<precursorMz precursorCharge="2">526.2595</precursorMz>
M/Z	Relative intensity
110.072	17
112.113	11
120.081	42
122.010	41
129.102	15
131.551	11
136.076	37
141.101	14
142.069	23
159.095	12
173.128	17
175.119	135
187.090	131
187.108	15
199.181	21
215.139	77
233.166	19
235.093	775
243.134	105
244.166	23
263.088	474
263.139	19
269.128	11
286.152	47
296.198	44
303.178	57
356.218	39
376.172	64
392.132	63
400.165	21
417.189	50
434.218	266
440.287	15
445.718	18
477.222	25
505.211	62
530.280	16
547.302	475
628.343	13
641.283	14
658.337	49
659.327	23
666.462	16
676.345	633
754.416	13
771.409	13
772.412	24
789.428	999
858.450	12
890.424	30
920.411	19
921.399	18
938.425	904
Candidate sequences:
1) IC[Methylthio]LEIMQR, confident
Modifications: methylthio (MMTS) blocking on C2
Formula: C43H78N12O12S3
Mass error: +1.9 ppm
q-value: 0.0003
Organism: Rattus norvegicus
Observed mass: 1050.504 Da
Order taken from the database: none
Labelled peaks: 789.428: y(6), 938.425: y(7), 235.093: a(2), 676.345: y(5), 547.302: y(4), 263.088: b(2), 434.218: y(3), 175.119: y(1), 243.134: LE internal, 215.139: LE-CO internal, 376.172: b(3), 392.132: C[Methylthio]LE internal, 505.211: b(4), 303.178: y(2), 417.189: y(3)-NH3, 658.337: y(5)-H2O, 286.152: y(2)-NH3, 356.218: LEI internal, 477.222: a(4), 920.411: y(7)-H2O, 921.399: y(7)-NH3, 530.280: y(4)-NH3

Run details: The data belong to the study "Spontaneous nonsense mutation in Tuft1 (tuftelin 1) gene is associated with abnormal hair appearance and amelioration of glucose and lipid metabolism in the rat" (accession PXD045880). Sample organism: Rattus norvegicus. The sample: strain: BXH6 recombinant inbred; material: liver; genotype: Tuft1 nonsense mutant. The digestion used trypsin. The peptide ions were fragmented by HCD; the mass spectrometer was Orbitrap Exploris 480.